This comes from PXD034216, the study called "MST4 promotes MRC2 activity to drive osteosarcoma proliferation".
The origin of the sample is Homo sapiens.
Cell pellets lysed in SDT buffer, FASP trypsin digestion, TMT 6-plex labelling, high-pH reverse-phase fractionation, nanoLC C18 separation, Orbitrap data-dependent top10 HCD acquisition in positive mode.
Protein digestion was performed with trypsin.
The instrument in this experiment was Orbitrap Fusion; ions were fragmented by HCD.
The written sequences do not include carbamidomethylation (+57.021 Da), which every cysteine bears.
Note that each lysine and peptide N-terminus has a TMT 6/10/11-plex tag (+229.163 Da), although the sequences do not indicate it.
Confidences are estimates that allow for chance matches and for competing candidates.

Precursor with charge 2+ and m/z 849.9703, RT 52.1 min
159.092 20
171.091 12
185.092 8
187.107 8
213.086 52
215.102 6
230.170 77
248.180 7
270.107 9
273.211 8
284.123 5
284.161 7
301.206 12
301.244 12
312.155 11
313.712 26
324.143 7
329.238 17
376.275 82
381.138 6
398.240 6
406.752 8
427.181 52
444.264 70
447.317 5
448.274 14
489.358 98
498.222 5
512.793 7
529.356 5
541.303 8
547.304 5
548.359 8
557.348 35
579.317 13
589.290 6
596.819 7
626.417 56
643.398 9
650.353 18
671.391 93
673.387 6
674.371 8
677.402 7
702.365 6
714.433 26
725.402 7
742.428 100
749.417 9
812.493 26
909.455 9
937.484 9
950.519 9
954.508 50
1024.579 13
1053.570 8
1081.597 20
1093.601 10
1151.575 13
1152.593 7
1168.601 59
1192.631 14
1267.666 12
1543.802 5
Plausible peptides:
1. AFMAVCIETAK (confidence 99%)
PTMs: only the fixed ones; Precursor error: +0.6 ppm; Share of listed intensity explained: 21%; Protein match: E3 ubiquitin-protein ligase UBR4 (UBR4, Q5T4S7); Protein's organism: Homo sapiens; Observed mass: 1697.926 Da
What each peak is:
whole tag: 230.170
a1: 273.211
b1: 301.206
y1: 376.275
y2: 447.317
b2: 448.274
y3: 548.359
b3: 579.317
b4: 650.353
y4: 677.402
b5: 749.417
b6: 909.455
y6: 950.519
b8: 1151.575